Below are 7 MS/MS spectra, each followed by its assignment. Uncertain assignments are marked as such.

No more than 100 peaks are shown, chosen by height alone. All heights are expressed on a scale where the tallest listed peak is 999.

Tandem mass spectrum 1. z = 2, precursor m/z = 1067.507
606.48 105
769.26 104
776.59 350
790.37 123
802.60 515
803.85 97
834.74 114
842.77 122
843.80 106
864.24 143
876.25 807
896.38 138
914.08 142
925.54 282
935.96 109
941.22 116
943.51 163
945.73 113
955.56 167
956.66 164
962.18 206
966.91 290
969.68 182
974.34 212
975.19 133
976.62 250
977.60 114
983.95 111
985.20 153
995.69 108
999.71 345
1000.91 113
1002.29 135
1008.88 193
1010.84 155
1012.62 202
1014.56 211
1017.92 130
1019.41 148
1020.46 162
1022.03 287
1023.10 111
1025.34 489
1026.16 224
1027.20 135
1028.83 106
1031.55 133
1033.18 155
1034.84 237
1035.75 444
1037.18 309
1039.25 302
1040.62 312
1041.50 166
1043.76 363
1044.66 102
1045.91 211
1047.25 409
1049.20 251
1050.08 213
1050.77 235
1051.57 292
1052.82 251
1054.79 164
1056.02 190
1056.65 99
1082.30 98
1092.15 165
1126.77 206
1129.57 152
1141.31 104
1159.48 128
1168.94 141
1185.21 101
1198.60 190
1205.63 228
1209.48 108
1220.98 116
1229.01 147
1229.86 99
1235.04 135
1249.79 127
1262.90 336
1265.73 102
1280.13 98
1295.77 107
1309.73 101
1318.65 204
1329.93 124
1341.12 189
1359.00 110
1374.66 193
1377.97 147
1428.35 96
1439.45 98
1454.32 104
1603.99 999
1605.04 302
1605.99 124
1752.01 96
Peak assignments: 606.48 y(5), 776.59 y(7), 976.62 y(9), 977.60 y(9) isotope, 1056.65 b(13), 1205.63 y(11), 1318.65 y(12)
Best candidate: ANASAGGGGDGLQTSIGLGQDMR as its M+1 isotope, uncertain
Measured neutral mass: 2132.999 Da (M+1 peak)

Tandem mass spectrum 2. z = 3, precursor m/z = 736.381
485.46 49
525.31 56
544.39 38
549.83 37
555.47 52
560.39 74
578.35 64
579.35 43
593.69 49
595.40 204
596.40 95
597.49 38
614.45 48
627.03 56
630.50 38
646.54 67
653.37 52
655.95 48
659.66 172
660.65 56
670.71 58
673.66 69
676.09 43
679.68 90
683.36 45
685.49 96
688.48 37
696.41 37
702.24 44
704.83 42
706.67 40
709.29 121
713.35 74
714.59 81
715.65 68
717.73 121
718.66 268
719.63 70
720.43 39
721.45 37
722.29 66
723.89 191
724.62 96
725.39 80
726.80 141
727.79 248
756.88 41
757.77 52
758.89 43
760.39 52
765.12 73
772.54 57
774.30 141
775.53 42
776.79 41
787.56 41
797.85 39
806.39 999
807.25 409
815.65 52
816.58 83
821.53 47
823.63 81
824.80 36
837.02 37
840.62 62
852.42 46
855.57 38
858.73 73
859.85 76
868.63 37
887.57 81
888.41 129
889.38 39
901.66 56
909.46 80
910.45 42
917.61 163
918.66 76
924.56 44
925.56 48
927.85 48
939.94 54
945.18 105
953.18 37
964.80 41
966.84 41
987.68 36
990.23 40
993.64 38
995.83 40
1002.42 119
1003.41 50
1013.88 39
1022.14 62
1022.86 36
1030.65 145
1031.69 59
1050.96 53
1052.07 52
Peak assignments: 595.40 b(5), 596.40 b(5) isotope, 659.66 y(6), 660.65 y(6) isotope, 679.68 y(12)++, 717.73 b(12)++, 774.30 b(13)++, 806.39 y(14)++, 823.63 b(14)++, 887.57 y(15)++, 901.66 y(8), 917.61 a(8), 1002.42 y(17)++
Best candidate: DSDNYPRPLVM[+15.9949]EIVSNLVK as its M+2 isotope, uncertain / DSDN[+0.9840]YPRPLVM[+15.9949]EIVSNLVK as its M+1 isotope, uncertain
Measured neutral mass: 2206.121 Da (M+2 peak)

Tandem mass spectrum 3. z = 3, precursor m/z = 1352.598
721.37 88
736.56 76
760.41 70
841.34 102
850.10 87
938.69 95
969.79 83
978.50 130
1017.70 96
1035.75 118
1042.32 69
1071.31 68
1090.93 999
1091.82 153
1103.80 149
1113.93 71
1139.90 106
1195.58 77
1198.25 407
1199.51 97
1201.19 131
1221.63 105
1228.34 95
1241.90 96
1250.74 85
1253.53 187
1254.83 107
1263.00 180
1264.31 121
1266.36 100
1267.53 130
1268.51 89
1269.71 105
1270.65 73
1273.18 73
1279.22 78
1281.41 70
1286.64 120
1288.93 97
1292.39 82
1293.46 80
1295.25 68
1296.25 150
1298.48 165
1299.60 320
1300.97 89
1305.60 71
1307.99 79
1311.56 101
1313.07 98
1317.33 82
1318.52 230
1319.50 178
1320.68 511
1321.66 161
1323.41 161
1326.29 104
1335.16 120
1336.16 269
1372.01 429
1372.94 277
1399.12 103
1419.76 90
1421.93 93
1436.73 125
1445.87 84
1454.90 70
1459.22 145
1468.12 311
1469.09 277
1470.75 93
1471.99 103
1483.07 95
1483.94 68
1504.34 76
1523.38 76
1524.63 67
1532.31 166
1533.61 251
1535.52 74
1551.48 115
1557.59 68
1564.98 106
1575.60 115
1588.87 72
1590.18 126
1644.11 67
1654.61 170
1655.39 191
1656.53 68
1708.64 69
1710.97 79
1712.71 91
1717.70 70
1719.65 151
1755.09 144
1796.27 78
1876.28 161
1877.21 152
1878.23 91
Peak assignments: 736.56 y(13)++, 1035.75 y(19)++, 1071.31 y(20)++, 1198.25 y(23)++, 1263.00 y(24)++, 1299.60 b(12)-H2O, 1317.33 b(12), 1320.68 y(25)++, 1419.76 y(27)++, 1468.12 y(28)++, 1588.87 b(30)++, 1590.18 y(30)++, 1654.61 y(31)++, 1719.65 y(32)++, 1755.09 y(33)++
Best candidate: EPSSM[+15.9949]AEEDEPVVDEPASALGEAVEVPEQ[+0.9840]HAEDETTSK, outside chance / EPSSM[+15.9949]AEEDEPVVDEPASALGEAVEVPEQHAEDETTSK as its M+1 isotope, outside chance
Measured neutral mass: 4054.772 Da

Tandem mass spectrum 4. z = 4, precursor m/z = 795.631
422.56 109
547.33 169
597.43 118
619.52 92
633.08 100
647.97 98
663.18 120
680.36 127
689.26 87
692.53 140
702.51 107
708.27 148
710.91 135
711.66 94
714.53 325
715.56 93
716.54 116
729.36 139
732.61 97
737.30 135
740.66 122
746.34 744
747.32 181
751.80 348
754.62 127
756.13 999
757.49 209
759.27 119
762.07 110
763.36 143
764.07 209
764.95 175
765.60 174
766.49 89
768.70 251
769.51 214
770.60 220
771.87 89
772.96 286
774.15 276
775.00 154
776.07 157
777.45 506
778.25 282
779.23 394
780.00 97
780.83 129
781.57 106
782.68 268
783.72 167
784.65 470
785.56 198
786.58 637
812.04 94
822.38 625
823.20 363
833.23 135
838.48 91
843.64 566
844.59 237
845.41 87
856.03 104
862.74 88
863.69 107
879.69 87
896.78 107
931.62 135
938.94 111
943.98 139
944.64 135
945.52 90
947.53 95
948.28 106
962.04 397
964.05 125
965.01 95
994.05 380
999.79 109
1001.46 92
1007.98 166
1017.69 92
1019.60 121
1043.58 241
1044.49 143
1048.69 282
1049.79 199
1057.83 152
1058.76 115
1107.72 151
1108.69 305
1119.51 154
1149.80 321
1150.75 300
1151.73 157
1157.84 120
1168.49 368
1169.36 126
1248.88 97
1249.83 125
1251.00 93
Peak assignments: 714.53 b(7), 715.56 b(7) isotope, 746.34 y(6) or b(20)+++, 768.70 b(14)++, 784.65 y(20)+++, 822.38 y(14)++ or y(21)+++, 833.23 b(15)++, 843.64 y(7), 844.59 y(7) isotope, 879.69 y(15)++, 1057.83 y(9), 1058.76 y(9) isotope, 1107.72 y(19)++, 1168.49 b(21)++
Best candidate: ASHSSEDIHEVVEDEQTKVDVPQQVSER as its M+2 isotope, probable
Modified residues: none
Elemental formula: C131H209N39O53
Source protein: Uncharacterized protein (SELMODRAFT_432529, D8TGA4)
Measured neutral mass: 3178.495 Da (M+2 peak)

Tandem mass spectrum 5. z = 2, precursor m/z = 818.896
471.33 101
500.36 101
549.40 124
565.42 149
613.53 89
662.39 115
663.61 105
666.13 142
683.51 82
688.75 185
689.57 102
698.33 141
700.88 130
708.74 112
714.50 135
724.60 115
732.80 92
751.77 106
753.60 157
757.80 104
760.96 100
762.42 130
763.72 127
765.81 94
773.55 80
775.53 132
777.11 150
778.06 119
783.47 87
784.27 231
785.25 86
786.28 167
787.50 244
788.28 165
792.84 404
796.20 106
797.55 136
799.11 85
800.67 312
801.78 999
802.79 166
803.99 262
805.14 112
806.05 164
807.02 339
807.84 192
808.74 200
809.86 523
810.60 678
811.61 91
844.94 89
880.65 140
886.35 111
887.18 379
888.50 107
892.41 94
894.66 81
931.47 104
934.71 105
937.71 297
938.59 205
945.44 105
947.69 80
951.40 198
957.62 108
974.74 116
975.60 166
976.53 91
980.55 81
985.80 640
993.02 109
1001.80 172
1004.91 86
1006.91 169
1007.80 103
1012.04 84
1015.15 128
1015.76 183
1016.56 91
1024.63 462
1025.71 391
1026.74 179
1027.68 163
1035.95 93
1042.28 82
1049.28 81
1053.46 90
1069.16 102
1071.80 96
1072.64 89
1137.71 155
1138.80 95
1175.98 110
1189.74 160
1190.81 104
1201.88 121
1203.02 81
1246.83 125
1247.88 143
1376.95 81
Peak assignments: 500.36 b(4), 549.40 y(5), 613.53 b(5), 662.39 y(6), 683.51 b(6)-NH3, 809.86 parent-H2O++, 880.65 y(7), 937.71 y(8), 938.59 y(8) isotope, 957.62 b(8)-H2O, 975.60 b(8), 976.53 b(8) isotope, 1024.63 y(9), 1137.71 y(10), 1138.80 y(10) isotope, 1246.83 b(11)
Best candidate: IEQEISGW[+31.9898]LSAESR, probable
Modified residues: dioxidation on W8
Elemental formula: C69H109N19O27
Measured neutral mass: 1635.777 Da

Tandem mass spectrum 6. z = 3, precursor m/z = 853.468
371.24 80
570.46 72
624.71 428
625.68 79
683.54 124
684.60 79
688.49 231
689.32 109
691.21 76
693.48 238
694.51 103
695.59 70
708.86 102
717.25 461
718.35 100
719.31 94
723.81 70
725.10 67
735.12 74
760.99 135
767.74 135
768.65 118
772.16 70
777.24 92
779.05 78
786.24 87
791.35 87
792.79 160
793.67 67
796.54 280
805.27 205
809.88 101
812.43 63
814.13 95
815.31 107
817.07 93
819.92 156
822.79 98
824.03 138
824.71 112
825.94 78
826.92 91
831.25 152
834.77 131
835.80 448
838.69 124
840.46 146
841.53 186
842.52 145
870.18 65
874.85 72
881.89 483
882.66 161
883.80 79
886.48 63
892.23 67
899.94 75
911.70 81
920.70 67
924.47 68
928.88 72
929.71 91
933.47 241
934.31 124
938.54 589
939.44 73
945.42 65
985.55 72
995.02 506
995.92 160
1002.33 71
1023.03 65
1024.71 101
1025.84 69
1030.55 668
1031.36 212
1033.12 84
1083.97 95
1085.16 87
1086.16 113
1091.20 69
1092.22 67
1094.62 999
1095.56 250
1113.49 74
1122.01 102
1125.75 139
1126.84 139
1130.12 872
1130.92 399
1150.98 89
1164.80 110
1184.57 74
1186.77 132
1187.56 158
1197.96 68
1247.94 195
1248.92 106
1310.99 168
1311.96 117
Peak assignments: 371.24 b(4), 570.46 b(6), 683.54 b(7), 693.48 y(6), 694.51 y(6) isotope, 717.25 y(13)++, 792.79 y(7), 793.67 y(7) isotope, 796.54 b(8), 819.92 b(16)++, 824.71 y(15)++, 881.89 y(16)++, 911.70 b(9), 938.54 y(17)++, 995.02 y(18)++, 1024.71 b(10), 1025.84 b(10) isotope, 1030.55 y(19)++, 1094.62 y(20)++, 1125.75 b(11), 1130.12 y(21)++, 1186.77 y(22)++, 1310.99 b(13), 1311.96 b(13) isotope
Best candidate: DALAQALIDLTGKPTEQ[+0.9840]VFVNSVK, favoured / DALAQALIDLTGKPTEQVFVN[+0.9840]SVK, outside chance
Measured neutral mass: 2557.382 Da

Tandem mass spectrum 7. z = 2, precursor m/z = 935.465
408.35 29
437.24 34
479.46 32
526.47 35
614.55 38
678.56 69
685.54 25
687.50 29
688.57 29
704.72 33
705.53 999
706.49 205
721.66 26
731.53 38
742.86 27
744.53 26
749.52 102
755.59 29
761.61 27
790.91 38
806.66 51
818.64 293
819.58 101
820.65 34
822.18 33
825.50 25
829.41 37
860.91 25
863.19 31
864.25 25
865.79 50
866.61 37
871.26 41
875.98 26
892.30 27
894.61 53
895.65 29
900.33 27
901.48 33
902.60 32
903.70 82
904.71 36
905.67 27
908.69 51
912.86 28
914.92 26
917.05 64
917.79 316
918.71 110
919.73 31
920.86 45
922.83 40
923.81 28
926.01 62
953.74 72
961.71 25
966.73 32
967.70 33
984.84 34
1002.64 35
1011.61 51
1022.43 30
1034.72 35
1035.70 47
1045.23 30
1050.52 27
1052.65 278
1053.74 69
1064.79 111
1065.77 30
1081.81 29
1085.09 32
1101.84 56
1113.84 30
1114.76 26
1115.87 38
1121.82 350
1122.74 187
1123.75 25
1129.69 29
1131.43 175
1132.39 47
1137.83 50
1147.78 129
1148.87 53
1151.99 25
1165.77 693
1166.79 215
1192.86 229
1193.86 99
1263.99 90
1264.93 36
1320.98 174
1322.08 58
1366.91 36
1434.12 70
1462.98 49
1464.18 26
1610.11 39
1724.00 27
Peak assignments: 408.35 y(3), 479.46 y(4), 678.56 b(6), 688.57 y(6)-NH3, 705.53 y(6), 706.49 y(6) isotope, 731.53 b(7)-H2O, 749.52 b(7), 806.66 b(8), 818.64 y(7), 819.58 y(7) isotope, 917.79 y(8), 918.71 y(8) isotope, 953.74 b(9), 1034.72 b(10)-H2O, 1052.65 b(10), 1053.74 b(10) isotope, 1064.79 y(9), 1065.77 y(9) isotope, 1121.82 y(10), 1122.74 y(10) isotope, 1147.78 b(11)-H2O, 1148.87 b(11)-H2O isotope, 1165.77 b(11), 1166.79 b(11) isotope, 1192.86 y(11), 1193.86 y(11) isotope, 1263.99 y(12), 1264.93 y(12) isotope, 1320.98 y(13), 1322.08 y(13) isotope, 1462.98 b(14), 1610.11 b(15), 1724.00 b(16)
Best candidate: W[+31.9898]AM[+15.9949]LGAAGFVIPEAFNK, probable
Modified residues: dioxidation on W1 and oxidation on M3
Elemental formula: C87H128N20O24S
Source protein: Chlorophyll a-b binding protein, chloroplastic (Lhcb5-1, D8S9D6)
Measured neutral mass: 1868.915 Da

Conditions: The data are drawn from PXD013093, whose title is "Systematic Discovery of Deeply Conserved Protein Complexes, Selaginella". Sampled organism(s): Selaginella moellendorffii. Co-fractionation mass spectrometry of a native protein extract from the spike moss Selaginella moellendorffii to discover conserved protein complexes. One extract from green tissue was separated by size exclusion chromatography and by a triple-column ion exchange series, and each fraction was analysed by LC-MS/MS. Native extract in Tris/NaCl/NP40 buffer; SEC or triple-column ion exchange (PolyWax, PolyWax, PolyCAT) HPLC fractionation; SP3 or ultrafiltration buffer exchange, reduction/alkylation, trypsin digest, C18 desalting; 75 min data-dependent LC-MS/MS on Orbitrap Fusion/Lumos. The protein sample was treated with trypsin for digestion. These spectra were measured on Orbitrap Fusion Lumos. MS2 resolution: low (0.5 m/z tolerance).